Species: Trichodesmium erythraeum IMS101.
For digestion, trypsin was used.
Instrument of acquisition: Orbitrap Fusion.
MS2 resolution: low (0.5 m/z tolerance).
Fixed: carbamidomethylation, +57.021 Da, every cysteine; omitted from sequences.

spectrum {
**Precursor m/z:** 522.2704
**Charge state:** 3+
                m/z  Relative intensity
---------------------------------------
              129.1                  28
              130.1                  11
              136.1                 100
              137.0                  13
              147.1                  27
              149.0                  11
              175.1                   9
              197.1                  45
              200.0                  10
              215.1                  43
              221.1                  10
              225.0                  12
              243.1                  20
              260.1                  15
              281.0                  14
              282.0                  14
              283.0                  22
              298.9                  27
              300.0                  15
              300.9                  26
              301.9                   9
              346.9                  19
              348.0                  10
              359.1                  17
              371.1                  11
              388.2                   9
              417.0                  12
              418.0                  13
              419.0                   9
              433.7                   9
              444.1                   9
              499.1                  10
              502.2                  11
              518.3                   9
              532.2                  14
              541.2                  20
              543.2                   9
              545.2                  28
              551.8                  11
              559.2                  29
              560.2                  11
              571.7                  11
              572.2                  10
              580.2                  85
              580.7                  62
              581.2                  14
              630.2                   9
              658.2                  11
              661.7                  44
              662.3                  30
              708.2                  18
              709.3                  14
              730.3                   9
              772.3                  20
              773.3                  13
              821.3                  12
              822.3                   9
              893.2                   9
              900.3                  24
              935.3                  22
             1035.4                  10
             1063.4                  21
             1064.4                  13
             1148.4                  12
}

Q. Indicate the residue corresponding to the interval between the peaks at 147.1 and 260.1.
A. A gap of 113.0 fits leucine or isoleucine (L/I), residue mass 113.1.

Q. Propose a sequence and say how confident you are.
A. EIYGDRTDINQLK (confident)

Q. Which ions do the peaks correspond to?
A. 136.1: immonium Y; 580.2: y10²⁺; 661.7: y11²⁺; 215.1: a2; 129.1: y1-H2O; 147.1: y1; 1063.4: b9; 243.1: b2; 260.1: y2; 532.2: b9²⁺; 1064.4: b9 iso1; 418.0: b7²⁺; 225.0: b2-H2O; 551.8: y9²⁺; 502.2: y4; 730.3: y6; 388.2: y3